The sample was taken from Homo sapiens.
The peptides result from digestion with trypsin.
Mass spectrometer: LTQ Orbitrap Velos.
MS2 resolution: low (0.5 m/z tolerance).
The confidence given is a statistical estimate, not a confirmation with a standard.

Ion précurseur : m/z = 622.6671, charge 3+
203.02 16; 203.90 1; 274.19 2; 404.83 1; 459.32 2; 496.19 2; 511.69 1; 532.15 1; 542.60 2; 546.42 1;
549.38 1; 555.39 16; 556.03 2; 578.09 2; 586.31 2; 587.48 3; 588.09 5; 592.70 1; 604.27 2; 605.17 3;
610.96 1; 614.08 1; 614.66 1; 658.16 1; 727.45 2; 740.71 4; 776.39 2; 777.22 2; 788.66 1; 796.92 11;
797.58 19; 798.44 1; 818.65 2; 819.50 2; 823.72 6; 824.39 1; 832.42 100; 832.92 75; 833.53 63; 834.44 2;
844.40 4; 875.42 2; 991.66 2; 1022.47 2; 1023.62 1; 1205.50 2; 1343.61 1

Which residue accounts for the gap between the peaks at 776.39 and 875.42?
The residue mass of valine (V) is 99.07, which matches the gap of 99.03.

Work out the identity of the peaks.
y2 203.02 | y3 274.19 | y7 776.39 | y8 875.42 | y11^2 605.17 | b8 844.40 | b11 1205.50 | b13^2 740.71 | b14^2 796.92 | b15^2 832.42 | b15^3 555.39

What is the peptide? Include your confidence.
RTLTSVSVFVDHHLAPS - 0.99

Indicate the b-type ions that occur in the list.
b8, b11, b13, b14 and b15.

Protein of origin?
Complement C4-A (C4A, P0C0L4), residues 524 to 540 (shared; other genes: 1).